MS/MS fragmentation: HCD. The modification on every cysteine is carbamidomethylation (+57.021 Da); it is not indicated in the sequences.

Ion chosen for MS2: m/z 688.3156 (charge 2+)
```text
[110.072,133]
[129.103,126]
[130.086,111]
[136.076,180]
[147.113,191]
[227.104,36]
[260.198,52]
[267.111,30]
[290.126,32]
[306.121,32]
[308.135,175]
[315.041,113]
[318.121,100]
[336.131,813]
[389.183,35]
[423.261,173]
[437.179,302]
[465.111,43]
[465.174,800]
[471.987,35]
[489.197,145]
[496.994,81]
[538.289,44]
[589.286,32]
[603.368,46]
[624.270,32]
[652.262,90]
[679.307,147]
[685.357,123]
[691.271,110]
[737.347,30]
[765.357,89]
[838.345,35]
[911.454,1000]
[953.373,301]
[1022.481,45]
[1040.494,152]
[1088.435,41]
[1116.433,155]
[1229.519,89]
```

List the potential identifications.
[Gln->pyro-Glu]-QSHEPEFDYLK [confident, 99%]

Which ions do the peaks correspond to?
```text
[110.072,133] imm(H)
[129.103,126] y1-H2O
[130.086,111] y1-NH3
[136.076,180] imm(Y)
[147.113,191] y1
[227.104,36] int EP
[260.198,52] y2
[267.111,30] int HE
[290.126,32] ?
[306.121,32] ?
[308.135,175] a3
[315.041,113] ?
[318.121,100] b3-H2O
[336.131,813] b3
[389.183,35] ?
[423.261,173] y3
[437.179,302] a4
[465.111,43] ?
[465.174,800] b4
[471.987,35] ?
[489.197,145] int PEFD
[496.994,81] ?
[538.289,44] y4
[589.286,32] y9(2+)
[603.368,46] ?
[624.270,32] ?
[652.262,90] int PEFDY
[679.307,147] precursor-H2O(2+)
[685.357,123] y5
[691.271,110] b6
[737.347,30] ?
[765.357,89] ?
[838.345,35] b7
[911.454,1000] y7
[953.373,301] b8
[1022.481,45] y8-H2O
[1040.494,152] y8
[1088.435,41] a9
[1116.433,155] b9
[1229.519,89] b10
```

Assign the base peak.
That peak, m/z 911.454, is y7: the last 7 residues (PEFDYLK), charge 1+.

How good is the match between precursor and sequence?
Using the theoretical m/z of 688.3119, one obtains an error of +5.4 ppm.

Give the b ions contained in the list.
b3, b4, b6, b7, b8, b9 and b10.